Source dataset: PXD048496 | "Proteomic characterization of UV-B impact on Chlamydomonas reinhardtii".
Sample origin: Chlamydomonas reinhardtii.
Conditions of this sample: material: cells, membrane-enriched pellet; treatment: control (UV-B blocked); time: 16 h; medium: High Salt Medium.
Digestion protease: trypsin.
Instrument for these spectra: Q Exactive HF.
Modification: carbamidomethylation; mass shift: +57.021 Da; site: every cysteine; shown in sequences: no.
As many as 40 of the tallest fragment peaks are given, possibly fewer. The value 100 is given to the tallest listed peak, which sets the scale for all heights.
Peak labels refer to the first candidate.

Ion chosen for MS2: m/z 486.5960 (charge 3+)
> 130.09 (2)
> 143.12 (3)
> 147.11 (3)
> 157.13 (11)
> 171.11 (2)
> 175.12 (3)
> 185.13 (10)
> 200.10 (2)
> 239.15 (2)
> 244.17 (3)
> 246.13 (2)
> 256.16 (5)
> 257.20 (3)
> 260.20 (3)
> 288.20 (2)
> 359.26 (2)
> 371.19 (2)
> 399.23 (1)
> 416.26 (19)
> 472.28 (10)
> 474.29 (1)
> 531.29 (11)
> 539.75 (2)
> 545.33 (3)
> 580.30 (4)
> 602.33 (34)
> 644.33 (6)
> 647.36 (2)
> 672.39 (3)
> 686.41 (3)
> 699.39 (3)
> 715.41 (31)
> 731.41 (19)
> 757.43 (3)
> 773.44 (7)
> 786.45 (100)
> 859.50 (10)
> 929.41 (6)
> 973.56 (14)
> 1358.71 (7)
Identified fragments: 731.41 is y6, 973.56 is y8, 859.50 is y7, 1358.71 is y13, 644.33 is y12²⁺, 580.30 is y10²⁺, 147.11 is y1, 260.20 is y2, 545.33 is y5, 143.12 is a2, 171.11 is b2, 200.10 is AGA internal, 359.26 is y3, 130.09 is y1-NH3, 474.29 is y4
First choice: VAGAADNKWADVLK [confident]
Modifications: none
Precursor mass error: -0.9 ppm
Matched intensity: 23%
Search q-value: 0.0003
From protein: CBS domain-containing protein (CHLRE_12g528000v5, A8J5B8)
Species: Chlamydomonas reinhardtii
Neutral mass: 1456.766 Da
Residues whose order the peaks leave open: G3-A4, A5-D6